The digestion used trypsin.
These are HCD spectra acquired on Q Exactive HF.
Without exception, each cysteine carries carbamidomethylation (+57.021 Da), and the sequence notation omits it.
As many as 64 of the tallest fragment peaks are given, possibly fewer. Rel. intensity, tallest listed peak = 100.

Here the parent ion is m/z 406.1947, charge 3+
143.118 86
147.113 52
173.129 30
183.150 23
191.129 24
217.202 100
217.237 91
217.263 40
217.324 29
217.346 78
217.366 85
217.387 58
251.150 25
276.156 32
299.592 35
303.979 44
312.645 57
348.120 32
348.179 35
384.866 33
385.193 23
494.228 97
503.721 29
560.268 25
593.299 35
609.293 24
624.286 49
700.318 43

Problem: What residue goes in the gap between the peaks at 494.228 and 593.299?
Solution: That is a gap of 99.071, so it matches valine (V) (residue mass 99.068).

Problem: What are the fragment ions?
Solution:
m/z 494.228: y4
m/z 312.645: b5++
m/z 147.113: y1
m/z 624.286: b5
m/z 593.299: y5
m/z 384.866: p-CH4SO+++
m/z 276.156: y2
m/z 503.721: y8++
m/z 560.268: y9++
m/z 183.150: a2

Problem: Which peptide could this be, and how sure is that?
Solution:
1. PIHM(ox)EVSMEK - 99%

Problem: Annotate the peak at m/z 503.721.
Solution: That peak, m/z 503.721, is y8++: the last 8 residues (HMEVSMEK), charge 2+.

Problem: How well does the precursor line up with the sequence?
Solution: The mass error is -0.4 ppm, as the calculated m/z is 406.1949.

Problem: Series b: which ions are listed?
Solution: b5.